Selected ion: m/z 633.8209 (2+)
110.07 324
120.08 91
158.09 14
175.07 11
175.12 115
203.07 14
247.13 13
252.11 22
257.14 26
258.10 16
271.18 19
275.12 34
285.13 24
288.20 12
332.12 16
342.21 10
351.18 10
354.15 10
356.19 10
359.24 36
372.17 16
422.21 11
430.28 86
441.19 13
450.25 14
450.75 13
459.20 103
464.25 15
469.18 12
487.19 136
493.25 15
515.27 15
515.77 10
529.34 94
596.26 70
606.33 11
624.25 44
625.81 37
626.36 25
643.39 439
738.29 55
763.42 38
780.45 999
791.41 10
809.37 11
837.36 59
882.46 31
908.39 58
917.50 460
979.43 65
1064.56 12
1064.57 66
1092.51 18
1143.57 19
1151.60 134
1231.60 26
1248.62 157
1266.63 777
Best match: DSFHHNVAALR
P(correct): 0.99
Runners-up: none in contention
Modified residues: none
Error: +0.6 ppm
Matched intensity: 92%
Backbone bonds with an ion: 10 of 10
Assigned peaks:
| m/z | ion |
|---|---|
| 175.12 | y1 |
| 288.20 | y2 |
| 359.24 | y3 |
| 430.28 | y4 |
| 529.34 | y5 |
| 643.39 | y6 |
| 780.45 | y7 |
| 917.50 | y8 |
| 1064.57 | y9 |
| 1151.60 | y10 |
| 203.07 | b2 |
| 487.19 | b4 |
| 624.25 | b5 |
| 738.29 | b6 |
| 837.36 | b7 |
| 908.39 | b8 |
| 979.43 | b9 |
| 1092.51 | b10 |
| 158.09 | y1-NH3 |
| 271.18 | y2-NH3 |
| 342.21 | y3-NH3 |
| 626.36 | y6-NH3 |
| 763.42 | y7-NH3 |
| 450.75 | y8-NH3++ |
| 332.12 | b3-H2O |
| 469.18 | b4-H2O |
| 175.07 | a2 |
| 459.20 | a4 |
| 596.26 | a5 |
| 809.37 | a7 |
| 1266.63 | p |
| 247.13 | int HH-CO |
| 252.11 | int HN |
| 257.14 | int FH-CO |
| 275.12 | int HH |
| 285.13 | int FH |
| 351.18 | int HNV |
| 354.15 | int SFH-H2O |
| 356.19 | int NVAA |
| 372.17 | int SFH |
| 110.07 | imm H |
| 120.08 | imm F |

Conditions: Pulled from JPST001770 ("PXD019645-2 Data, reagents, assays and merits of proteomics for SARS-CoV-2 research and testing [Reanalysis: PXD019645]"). Cell line proteomes, deep-scale with peptide fractionation; LC-MS/MS on an Orbitrap Fusion Lumos; reanalysed with MaxQuant. Digestion: trypsin. MS used: Orbitrap Fusion Lumos.